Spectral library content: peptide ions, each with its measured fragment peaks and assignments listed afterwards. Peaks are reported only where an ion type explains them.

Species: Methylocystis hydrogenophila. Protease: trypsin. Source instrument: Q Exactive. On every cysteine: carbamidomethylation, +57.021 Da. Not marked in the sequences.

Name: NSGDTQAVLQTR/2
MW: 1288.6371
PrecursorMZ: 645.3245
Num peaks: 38
174.09 43 a2
175.12 13 y1
184.07 8 b2-H2O
202.08 58 b2
217.08 4 internal DT
230.11 10 internal TQ
242.08 6 b3-NH3
259.10 9 b3
260.09 10 internal SGD
274.10 4 internal GDT
276.17 23 y2
301.15 5 internal TQA
356.12 5 b4-H2O
357.10 12 b4-NH3
361.13 6 internal SGDT
374.13 19 b4
387.20 4 y3-NH3
399.24 5 y7-H2O^2+
404.23 31 y3
457.17 9 b5-H2O
458.15 6 b5-NH3
475.18 8 b5
500.28 4 y4-NH3
517.31 87 y4
579.30 6 y11-H2O^2+
586.21 5 b6-NH3
616.38 62 y5
657.25 8 b7-NH3
674.27 6 b7
687.41 100 y6
798.45 8 y7-NH3
815.47 54 y7
916.52 51 y8
996.48 25 b10-H2O
1031.55 23 y9
1070.56 4 y10-H2O
1071.54 4 y10-NH3
1088.57 59 y10
ID confidence: 99%

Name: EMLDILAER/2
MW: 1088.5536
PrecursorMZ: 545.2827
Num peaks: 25
84.05 5 imm. E-H2O
86.10 100 imm. L/I
102.06 7 a1
104.05 5 imm. M
175.12 21 y1
199.18 5 internal IL-CO
227.18 3 internal IL
229.12 23 internal LD
233.10 52 a2
243.08 10 b2-H2O
261.09 27 b2
304.16 8 y2
314.17 3 internal LAE
342.20 6 internal LDI
356.16 14 b3-H2O
358.17 4 y3-NH3
375.20 39 y3
471.19 26 b4-H2O
488.28 70 y4
489.20 3 b4
601.37 52 y5
698.38 3 y6-H2O
716.39 80 y6
829.48 56 y7
960.52 3 y8
ID confidence: 99%

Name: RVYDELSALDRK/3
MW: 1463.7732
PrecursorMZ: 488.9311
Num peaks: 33
102.06 16 imm. E
120.08 13 b2-NH3^2+
129.10 14 y1-H2O
130.09 3 y1-NH3
131.08 7 internal SA-CO
136.08 6 imm. Y
147.11 6 y1
152.11 4 y2^2+
159.08 5 internal SA
173.13 4 internal LS-CO
201.12 6 internal LS
229.12 10 internal LD
256.18 4 b2
266.17 6 y4^2+
301.68 8 y5^2+
303.21 15 y2
345.20 16 y6^2+
401.74 3 y7^2+
418.24 16 y3
432.22 5 b7^2+
482.93 4 prec-H2O^3+
531.33 32 y4
534.27 46 b4
602.36 34 y5
635.31 10 a5
663.31 100 b5
689.39 71 y6
748.40 6 a6
776.39 22 b6
802.48 5 y7
845.41 8 b7-H2O
863.43 7 b7
934.47 6 b8
ID confidence: 99%

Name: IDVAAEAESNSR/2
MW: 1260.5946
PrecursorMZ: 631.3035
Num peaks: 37
102.06 5 imm. E
115.09 5 internal AA-CO
143.08 7 internal AA
143.12 10 internal VA-CO
171.11 17 internal VA
173.09 5 internal AE-CO
175.12 10 y1
187.11 6 internal DV-CO
201.09 14 internal AE
201.12 22 a2
215.10 7 internal DV
229.12 70 b2
242.15 8 internal VAA
262.15 4 y2
272.12 17 internal AAE
286.14 20 internal DVA
300.19 7 a3
328.19 46 b3
343.16 5 internal AAEA
357.18 16 internal DVAA
371.23 3 a4
376.20 5 y3
399.22 10 b4
463.23 20 y4
470.26 5 b5
592.27 30 y5
663.31 68 y6
774.34 7 y7-H2O
775.32 4 y7-NH3
792.35 69 y7
845.37 4 y8-H2O
846.36 3 y8-NH3
863.39 100 y8
917.39 4 y9-NH3
934.42 93 y9
1033.49 24 y10
1148.52 19 y11
ID confidence: 99%